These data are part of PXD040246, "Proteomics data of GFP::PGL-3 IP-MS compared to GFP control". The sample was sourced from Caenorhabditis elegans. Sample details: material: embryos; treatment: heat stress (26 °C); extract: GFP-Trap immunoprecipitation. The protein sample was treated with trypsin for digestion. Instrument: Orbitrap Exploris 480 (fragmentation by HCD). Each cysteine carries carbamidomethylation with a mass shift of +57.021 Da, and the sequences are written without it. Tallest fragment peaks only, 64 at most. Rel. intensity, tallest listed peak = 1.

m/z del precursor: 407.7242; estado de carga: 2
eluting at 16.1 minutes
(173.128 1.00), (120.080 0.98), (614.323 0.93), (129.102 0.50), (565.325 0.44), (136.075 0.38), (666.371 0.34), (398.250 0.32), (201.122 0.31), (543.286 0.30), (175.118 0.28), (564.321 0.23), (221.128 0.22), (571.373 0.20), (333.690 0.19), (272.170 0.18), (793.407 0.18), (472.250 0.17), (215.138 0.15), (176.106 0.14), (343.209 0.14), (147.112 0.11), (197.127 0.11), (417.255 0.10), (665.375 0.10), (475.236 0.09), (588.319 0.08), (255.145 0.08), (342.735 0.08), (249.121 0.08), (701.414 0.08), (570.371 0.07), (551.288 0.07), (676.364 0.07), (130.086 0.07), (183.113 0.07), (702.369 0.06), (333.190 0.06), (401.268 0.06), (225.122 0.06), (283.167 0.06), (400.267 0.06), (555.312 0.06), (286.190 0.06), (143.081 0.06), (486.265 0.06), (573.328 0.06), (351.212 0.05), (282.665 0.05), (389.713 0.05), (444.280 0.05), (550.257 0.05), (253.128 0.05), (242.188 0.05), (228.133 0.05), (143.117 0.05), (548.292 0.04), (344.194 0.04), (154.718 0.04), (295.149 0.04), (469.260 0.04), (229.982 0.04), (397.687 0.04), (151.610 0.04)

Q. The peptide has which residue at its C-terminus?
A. It is arginine (R).

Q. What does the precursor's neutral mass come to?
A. In daltons, 813.434, from (m/z − 1.00728) × 2.

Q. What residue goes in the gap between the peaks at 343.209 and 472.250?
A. It works out to 129.041, which fits glutamate (E) (residue mass 129.043).

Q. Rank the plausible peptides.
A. SLAAEAPR
Estimated probability: 99%

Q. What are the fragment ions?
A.
a2	173.128
y1	175.118
b2-H2O	183.113
b2	201.122
y2-NH3	255.145
y2	272.170
y3	343.209
y4	472.250
y6	614.323